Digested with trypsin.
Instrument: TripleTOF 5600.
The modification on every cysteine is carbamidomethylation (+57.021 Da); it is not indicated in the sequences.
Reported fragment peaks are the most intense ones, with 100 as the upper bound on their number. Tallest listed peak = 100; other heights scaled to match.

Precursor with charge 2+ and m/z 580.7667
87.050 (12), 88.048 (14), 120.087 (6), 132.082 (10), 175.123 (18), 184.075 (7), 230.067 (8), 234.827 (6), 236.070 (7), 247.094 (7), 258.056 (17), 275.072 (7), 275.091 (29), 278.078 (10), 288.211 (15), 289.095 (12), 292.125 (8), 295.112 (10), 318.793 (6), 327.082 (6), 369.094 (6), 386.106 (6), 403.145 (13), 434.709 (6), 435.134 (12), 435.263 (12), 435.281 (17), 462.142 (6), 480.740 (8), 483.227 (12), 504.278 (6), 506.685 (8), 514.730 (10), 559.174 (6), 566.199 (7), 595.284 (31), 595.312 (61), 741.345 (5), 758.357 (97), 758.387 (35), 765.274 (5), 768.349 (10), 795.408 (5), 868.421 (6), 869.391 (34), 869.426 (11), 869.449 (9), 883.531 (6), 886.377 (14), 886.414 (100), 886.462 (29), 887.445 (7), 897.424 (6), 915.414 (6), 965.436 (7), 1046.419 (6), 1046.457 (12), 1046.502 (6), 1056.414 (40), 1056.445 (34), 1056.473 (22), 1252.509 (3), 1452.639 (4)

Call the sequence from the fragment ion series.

The precursor m/z of 580.7667 at charge 2+ translates to a neutral mass of 1159.519 Da.

Reading from the C-terminal end, the y series starts at water plus a proton (19.018):
y1 175.123: +156.105 = R
y2 288.211: +113.088 = L/I
y3 435.263: +147.052 = F
y4 595.312: +160.049 = C(+57.02)
y5 758.357: +163.045 = Y
y6 886.414: +128.057 = Q
y7 1046.457: +160.043 = C(+57.02)
Mass difference, last y ion to MH+: 114.07 = N

b ions, from the N-terminus, starting at a proton (1.007):
b2 275.072: +274.065 = a mass that would fit C(+57.02) + N
b3 403.145: +128.073 = Q
b4 566.199: +163.054 = Y

Match = NCQYCFLR, mass (calc.) = 1159.490 Da. The masses do not tell L from I, so that choice is not read from the ladders.

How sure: secure, 99%
Annotation:
| m/z | ion |
|---|---|
| 175.123 | y_1 |
| 247.094 | a_2 |
| 258.056 | b_2-NH3 |
| 275.072 | b_2 |
| 288.211 | y_2 |
| 289.095 | int. CQ |
| 292.125 | int. QY |
| 386.106 | b_3-NH3 |
| 403.145 | b_3 |
| 435.263 | y_3 |
| 566.199 | b_4 |
| 595.312 | y_4 |
| 741.345 | y_5-NH3 |
| 758.357 | y_5 |
| 869.391 | y_6-NH3 |
| 886.414 | y_6 |
| 1046.457 | y_7 |